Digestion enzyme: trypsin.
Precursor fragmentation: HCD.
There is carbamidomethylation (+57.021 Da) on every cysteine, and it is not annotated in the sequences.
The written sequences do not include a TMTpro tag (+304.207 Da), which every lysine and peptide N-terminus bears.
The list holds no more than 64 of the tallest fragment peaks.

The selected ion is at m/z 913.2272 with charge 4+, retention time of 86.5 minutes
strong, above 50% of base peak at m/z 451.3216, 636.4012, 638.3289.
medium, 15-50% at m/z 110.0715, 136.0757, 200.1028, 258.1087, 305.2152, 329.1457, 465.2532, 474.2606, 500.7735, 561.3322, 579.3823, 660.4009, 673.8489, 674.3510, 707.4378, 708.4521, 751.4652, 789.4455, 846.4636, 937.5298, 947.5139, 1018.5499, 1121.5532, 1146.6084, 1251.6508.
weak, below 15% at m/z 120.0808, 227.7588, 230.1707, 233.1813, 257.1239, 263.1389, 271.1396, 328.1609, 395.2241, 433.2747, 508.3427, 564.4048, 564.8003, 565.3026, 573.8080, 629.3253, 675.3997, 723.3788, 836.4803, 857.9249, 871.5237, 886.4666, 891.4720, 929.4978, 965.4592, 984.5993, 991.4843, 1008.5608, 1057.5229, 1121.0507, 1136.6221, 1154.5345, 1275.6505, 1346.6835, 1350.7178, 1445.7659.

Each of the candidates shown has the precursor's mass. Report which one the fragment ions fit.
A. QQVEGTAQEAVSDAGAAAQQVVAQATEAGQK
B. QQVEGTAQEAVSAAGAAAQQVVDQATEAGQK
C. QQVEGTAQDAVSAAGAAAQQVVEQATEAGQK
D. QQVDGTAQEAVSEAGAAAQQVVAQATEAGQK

B.

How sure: 99%
Annotation: internal-AQ 200.1028, internal-QQ 257.1239, internal-QE 258.1087, internal-AAQ 271.1396, whole tag 305.2152, internal-AQQ 328.1609, internal-AQE 329.1457, b1 433.2747, y1 451.3216, b2 561.3322, y2 579.3823, y3 636.4012, b3 660.4009, y4 707.4378, b4 789.4455, y5 836.4803, b5 846.4636, b6-H2O 929.4978, y6 937.5298, b6 947.5139, y7 1008.5608, b7 1018.5499, y8 1136.6221, b8 1146.6084, y9 1251.6508, b9 1275.6505, b10 1346.6835, y10 1350.7178, b11 1445.7659